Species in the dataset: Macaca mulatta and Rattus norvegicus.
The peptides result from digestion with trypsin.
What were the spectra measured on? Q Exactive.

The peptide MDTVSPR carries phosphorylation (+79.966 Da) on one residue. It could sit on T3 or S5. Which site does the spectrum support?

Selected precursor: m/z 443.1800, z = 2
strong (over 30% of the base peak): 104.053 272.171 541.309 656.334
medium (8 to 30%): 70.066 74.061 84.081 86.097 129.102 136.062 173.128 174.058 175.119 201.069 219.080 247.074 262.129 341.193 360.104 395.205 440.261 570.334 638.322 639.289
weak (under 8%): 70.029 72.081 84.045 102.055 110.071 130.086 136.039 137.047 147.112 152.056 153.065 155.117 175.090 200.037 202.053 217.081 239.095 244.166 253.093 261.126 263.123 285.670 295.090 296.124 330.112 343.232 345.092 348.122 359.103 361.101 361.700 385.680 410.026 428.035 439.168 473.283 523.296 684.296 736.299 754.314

The site turns out to be S5: MDTVS(ph)PR. b3 at 348.122 and y3 at 439.168: consistent with S5, not with T3.

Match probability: 99%
Peak assignments: 70.07 [Imm-P], 72.08 [Imm-V], 74.06 [Imm-T], 104.05 [Imm-M], 175.12 [y1], 217.08 [internal-DT], 219.08 [a2], 247.07 [b2], 272.17 [y2], 330.11 [b3-H2O], 341.19 [y3-H3PO4], 348.12 [b3], 439.17 [y3], 440.26 [y4-H3PO4], 541.31 [y5-H3PO4], 639.29 [y5], 656.33 [y6-H3PO4], 736.30 [y6-H2O], 754.31 [y6]